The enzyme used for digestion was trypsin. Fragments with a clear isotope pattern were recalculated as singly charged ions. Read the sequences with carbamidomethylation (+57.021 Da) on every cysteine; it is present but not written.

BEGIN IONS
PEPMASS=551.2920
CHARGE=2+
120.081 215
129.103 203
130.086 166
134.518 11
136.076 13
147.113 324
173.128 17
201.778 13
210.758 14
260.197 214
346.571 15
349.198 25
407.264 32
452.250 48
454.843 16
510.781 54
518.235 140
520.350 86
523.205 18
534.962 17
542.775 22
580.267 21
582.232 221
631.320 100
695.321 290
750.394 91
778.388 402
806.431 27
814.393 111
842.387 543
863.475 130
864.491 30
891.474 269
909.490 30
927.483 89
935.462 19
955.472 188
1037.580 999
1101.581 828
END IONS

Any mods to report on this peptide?
Yes, the following: oxidation on M2.

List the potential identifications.
1) RM(ox)YDLFLK (98%)

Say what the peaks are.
{"imm(F)": 120.081, "y(1)-H2O": 129.103, "y(1)-NH3": 130.086, "imm(Y)": 136.076, "y(1)": 147.113, "y(2)": 260.197, "y(3)": 407.264, "b(4)-CH4SO": 518.235, "y(4)": 520.350, "p-NH3^2": 542.775, "b(4)": 582.232, "b(5)-CH4SO": 631.320, "b(5)": 695.321, "b(6)-CH4SO": 778.388, "a(6)": 814.393, "b(6)": 842.387, "b(7)-CH4SO": 891.474, "a(7)": 927.483, "b(7)": 955.472, "p": 1101.581}

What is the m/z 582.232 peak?
That's b(4) at m/z 582.232, in other words the first 4 residues (RMYD), charge 1+.

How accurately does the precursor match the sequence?
Theoretical m/z 551.2917; mass error +0.5 ppm.

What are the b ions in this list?
b4, b5, b6 and b7.

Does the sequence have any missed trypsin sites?
1 altogether: after R1.